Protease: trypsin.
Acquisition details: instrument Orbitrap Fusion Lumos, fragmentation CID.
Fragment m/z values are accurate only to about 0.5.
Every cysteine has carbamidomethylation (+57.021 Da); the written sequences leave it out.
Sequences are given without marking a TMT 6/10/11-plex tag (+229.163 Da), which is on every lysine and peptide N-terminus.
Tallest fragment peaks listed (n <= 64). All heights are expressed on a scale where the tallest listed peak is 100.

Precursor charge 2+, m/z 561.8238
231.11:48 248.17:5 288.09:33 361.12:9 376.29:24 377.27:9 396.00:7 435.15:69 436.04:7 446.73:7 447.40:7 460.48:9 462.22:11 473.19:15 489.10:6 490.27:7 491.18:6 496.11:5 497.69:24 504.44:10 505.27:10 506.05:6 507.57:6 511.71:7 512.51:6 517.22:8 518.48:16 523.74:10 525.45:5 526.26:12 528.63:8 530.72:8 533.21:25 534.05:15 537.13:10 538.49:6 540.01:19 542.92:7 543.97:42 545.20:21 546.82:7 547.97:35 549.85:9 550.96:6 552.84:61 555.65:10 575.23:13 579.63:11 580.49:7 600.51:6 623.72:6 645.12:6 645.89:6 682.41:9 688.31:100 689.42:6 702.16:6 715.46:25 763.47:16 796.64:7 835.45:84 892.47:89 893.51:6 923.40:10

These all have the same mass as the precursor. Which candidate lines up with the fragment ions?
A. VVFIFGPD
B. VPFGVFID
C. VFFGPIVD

The answer is A, VVFIFGPD.

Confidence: 90%
Assigned peaks: 688.31 b4, 892.47 b6, 835.45 b5, 435.15 y4, 552.84 p-H2O²⁺, 231.11 y2, 547.97 y5, 288.09 y3, 575.23 b3, 436.04 y4 isotope, 893.51 b6 isotope, 689.42 b4 isotope